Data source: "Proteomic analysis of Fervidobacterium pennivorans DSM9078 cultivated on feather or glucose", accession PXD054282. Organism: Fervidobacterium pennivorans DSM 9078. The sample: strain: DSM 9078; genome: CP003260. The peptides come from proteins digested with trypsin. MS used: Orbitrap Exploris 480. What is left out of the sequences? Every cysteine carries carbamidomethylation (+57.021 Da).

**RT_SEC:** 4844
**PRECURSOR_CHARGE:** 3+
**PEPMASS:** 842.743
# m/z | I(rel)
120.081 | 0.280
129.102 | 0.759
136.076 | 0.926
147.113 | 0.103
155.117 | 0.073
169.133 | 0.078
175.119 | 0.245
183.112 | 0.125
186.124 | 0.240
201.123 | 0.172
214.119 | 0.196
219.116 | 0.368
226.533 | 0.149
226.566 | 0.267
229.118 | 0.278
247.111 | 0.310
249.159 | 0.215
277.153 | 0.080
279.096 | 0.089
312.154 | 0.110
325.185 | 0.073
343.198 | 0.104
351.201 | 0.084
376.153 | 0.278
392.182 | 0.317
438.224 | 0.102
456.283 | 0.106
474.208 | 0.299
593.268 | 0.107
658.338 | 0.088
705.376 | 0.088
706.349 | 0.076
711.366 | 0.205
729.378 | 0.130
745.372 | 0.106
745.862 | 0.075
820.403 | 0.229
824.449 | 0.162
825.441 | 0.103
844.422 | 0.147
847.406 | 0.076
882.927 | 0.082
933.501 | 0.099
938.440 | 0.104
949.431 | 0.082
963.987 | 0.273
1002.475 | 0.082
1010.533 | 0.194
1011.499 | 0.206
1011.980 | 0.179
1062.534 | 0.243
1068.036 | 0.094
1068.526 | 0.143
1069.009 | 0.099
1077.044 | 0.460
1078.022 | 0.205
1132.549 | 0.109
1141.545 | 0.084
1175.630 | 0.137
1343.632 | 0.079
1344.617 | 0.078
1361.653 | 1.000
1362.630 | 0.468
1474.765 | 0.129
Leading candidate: IDYIEQAGFKPSDLENITW[Oxidation]DR
Posterior probability: 0.70
Runners-up: something else (prob. 0.30)
Precursor neutral mass: 2525.207 Da
Matched peaks: 120.081 -> imm(F), 136.076 -> imm(Y), 175.119 -> y1, 201.123 -> a2, 229.118 -> b2, 249.159 -> internal YI-CO, 277.153 -> internal YI, 279.096 -> internal DY, 392.182 -> b3, 474.208 -> y3-H2O, 593.268 -> y4, 706.349 -> y5, 745.372 -> y12²⁺, 820.403 -> y6, 847.406 -> y14²⁺, 882.927 -> y15²⁺, 938.440 -> y16-NH3²⁺, 949.431 -> y7, 1002.475 -> y17-H2O²⁺, 1011.499 -> y17²⁺, 1062.534 -> y8, 1068.036 -> y18²⁺, 1343.632 -> y11-H2O, 1344.617 -> y11-NH3, 1361.653 -> y11